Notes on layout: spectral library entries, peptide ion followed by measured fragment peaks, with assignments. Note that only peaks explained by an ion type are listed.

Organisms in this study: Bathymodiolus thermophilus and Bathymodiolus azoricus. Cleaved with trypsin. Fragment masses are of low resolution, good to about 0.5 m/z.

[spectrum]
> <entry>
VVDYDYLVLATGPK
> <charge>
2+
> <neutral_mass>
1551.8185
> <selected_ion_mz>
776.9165
402.34/44 [y4]
473.33/74 [y5]
568.30/12 [y6-H2O]
592.27/13 [b5]
667.44/13 [y7-H2O]
685.46/69 [y7]
755.15/44 [b6]
768.04/100 [p-H2O++]
798.61/30 [y8]
868.36/79 [b7]
949.43/13 [b8-H2O]
961.57/28 [y9]
967.23/73 [b8]
1076.69/22 [y10]
1080.45/51 [b9]
1081.44/20 [b9 isotope]
1151.43/64 [b10]
1252.40/60 [b11]
1291.63/14 [b12-H2O]
1354.60/47 [y12]
Confidence: very high

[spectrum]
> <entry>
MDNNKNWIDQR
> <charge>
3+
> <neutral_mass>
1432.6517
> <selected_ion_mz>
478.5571
175.21/5 [y1]
247.10/8 [b2]
303.24/66 [y2]
361.26/9 [b3]
418.27/72 [y3]
419.26/8 [y3 isotope]
443.36/9 [b7-H2O++]
452.38/40 [b7++]
508.88/20 [b8++]
531.38/37 [y4]
532.35/10 [y4 isotope]
566.61/49 [b9++]
594.41/44 [y9++]
603.23/7 [b5]
652.10/100 [y10++]
717.42/11 [y5 or b6]
903.36/13 [b7]
904.37/6 [b7 isotope]
Confidence: very high

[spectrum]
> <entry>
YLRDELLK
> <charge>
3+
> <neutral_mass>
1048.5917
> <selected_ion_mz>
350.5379
136.11/27 [imm. Y]
147.17/5 [y1]
249.18/60 [a2]
260.24/11 [y2]
274.89/12 [b4++]
277.09/47 [b2]
339.29/11 [b5++]
373.34/14 [y3]
387.46/100 [y6++]
405.40/35 [a3]
444.07/87 [y7++]
452.38/9 [b7++]
677.42/4 [b5]
790.51/2 [b6]
Confidence: very high